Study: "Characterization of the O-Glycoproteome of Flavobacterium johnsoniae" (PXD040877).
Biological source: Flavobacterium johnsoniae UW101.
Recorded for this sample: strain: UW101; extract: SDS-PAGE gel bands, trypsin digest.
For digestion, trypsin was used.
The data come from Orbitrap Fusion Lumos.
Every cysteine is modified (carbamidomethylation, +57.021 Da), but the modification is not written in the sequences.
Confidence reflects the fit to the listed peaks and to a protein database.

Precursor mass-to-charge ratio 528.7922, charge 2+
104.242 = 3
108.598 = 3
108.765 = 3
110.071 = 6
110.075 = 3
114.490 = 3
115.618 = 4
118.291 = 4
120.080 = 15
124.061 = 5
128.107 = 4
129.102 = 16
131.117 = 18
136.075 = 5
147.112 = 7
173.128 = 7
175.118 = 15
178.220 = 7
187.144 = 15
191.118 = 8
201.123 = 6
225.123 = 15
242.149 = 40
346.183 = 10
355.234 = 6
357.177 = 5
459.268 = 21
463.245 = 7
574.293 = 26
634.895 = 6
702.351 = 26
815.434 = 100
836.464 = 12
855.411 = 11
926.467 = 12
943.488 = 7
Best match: IQLQDLGNR (secure, 99%)
Modified residues: none; Formula: C44H77N15O15; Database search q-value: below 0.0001; Protein match: Octanoyltransferase (lipB, A5FIL6); Residues: 5-13; Protein's organism: Flavobacterium johnsoniae; Order not shown by the fragments: G7-N8
Ions assigned: 175.12 = y1; 225.12 = b2-NH3; 242.15 = b2; 346.18 = y3; 355.23 = b3; 357.18 = int LQD; 459.27 = y4; 463.25 = y8-H2O++; 574.29 = y5; 702.35 = y6; 815.43 = y7; 926.47 = y8-NH3; 943.49 = y8